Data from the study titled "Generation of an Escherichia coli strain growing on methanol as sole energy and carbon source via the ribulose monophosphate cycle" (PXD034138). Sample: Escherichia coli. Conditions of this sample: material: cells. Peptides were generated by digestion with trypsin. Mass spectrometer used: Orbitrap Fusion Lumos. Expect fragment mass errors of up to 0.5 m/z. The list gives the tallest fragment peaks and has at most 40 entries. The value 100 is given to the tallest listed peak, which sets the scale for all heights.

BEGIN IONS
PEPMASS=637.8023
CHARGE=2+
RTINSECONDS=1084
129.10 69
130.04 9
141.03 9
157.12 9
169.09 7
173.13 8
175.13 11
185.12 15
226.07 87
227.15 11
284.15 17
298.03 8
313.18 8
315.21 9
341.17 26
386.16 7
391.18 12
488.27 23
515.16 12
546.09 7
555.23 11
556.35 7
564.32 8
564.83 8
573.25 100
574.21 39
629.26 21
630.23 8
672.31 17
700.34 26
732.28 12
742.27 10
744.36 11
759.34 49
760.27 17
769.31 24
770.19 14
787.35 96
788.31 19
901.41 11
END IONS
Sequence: unassigned